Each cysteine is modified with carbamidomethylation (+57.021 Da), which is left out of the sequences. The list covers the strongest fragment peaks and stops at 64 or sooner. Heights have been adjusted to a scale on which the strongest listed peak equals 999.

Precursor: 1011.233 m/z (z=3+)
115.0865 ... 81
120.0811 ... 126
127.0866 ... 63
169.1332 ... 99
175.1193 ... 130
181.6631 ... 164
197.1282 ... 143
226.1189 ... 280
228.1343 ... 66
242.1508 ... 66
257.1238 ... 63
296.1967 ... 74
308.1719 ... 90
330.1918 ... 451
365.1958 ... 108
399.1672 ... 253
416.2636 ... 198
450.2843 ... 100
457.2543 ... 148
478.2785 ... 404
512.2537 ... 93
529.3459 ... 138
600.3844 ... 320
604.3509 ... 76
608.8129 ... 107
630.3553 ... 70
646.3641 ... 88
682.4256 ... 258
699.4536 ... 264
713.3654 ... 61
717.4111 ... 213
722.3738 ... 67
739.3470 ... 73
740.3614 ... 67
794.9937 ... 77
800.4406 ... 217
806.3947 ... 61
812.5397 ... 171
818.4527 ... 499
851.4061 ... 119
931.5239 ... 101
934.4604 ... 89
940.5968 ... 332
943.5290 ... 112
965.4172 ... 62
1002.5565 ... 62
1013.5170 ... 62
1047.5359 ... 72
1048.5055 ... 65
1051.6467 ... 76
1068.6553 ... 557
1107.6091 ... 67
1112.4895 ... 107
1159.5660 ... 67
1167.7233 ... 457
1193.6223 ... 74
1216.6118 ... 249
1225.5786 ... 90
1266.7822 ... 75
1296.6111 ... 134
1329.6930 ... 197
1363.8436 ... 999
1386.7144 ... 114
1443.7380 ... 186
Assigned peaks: 175.1193 -> y(1); 416.2636 -> y(4); 529.3459 -> y(5); 600.3844 -> y(6); 699.4536 -> y(7); 812.5397 -> y(8); 940.5968 -> y(9); 1068.6553 -> y(10); 1167.7233 -> y(11); 1266.7822 -> y(12); 1363.8436 -> y(13); 682.4256 -> y(13) 2+; 308.1719 -> b(3); 365.1958 -> b(4); 478.2785 -> b(5); 646.3641 -> b(7); 717.4111 -> b(8); 818.4527 -> b(9); 1216.6118 -> b(12); 608.8129 -> b(12) 2+; 1329.6930 -> b(13); 1386.7144 -> b(14); 1443.7380 -> b(15); 722.3738 -> b(15) 2+; 800.4406 -> b(9)-H2O; 713.3654 -> b(15)-H2O 2+; 450.2843 -> a(5); 169.1332 -> internal PV-CO; 197.1282 -> internal PV; 226.1189 -> internal PQ; 228.1343 -> internal VQ; 242.1508 -> internal QL; 257.1238 -> internal QQ; 296.1967 -> internal PVV; 399.1672 -> internal PWD; 512.2537 -> internal PWDI
Top hit: VAHGLPAATPWDIGGPQPVVQQLVALGAIR (confident)
Monoisotopic mass: 3030.6767 Da
Explained intensity: 73%
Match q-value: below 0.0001
Source protein: Methyltransferase domain-containing protein (Rv2675c, I6Y1G8)
Protein positions: 22-51
Taxon: Mycobacterium tuberculosis

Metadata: The sample under study is from Mycobacterium tuberculosis H37Rv. The protease used was trypsin. Data acquired on Orbitrap Eclipse.